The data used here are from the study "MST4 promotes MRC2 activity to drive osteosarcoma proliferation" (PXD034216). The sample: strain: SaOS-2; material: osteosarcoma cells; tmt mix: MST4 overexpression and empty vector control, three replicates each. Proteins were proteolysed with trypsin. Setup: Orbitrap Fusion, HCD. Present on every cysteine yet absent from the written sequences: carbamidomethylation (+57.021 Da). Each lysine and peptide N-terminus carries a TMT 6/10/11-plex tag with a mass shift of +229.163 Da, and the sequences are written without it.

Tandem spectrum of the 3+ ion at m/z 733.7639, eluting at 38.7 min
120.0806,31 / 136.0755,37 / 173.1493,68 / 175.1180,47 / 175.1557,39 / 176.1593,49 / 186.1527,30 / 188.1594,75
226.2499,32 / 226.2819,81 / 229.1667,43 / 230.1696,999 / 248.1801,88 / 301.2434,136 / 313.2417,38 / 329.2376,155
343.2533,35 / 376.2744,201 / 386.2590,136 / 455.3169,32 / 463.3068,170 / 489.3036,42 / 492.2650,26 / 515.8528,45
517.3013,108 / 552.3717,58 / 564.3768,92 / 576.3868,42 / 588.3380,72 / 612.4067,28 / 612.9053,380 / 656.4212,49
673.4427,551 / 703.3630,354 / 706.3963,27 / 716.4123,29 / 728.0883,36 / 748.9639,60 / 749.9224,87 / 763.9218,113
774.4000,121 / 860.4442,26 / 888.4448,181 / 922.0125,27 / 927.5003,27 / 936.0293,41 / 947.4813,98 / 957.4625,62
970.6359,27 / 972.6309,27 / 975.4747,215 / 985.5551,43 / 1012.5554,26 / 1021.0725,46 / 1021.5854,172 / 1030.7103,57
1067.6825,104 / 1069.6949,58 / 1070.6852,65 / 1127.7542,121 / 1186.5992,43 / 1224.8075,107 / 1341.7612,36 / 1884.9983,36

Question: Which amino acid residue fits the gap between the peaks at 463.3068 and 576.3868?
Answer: Observed 113.0800, residue mass 113.0841, matched to leucine or isoleucine (L/I).

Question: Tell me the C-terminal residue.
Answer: That is lysine (K).

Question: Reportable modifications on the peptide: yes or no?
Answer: No reportable modification.

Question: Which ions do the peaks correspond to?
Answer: y1+ = 376.27, y2+ = 463.31, y3+ = 576.39, y4+ = 673.44, y5+ = 1030.71, y5++ = 515.85, y6+ = 1127.75, y6++ = 564.38, y7+ = 1224.81, y7++ = 612.91, y8++ = 656.42, y10++ = 748.96, y14++ = 936.03, b1+ = 329.24, b2+ = 386.26, b3+ = 517.30, b4+ = 588.34, b5+ = 703.36, b6+ = 774.40, b7+ = 888.44, b8+ = 975.47, b11++ = 763.92, b8-H2O+ = 957.46, a1+ = 301.24, a3+ = 489.30, a7+ = 860.44, a8+ = 947.48, parent-NH3+++ = 728.09, internal-PK = 455.32, internal-PPK = 552.37, whole tag = 230.17

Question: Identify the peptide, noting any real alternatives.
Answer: VGMADANSPPKPLSK, very high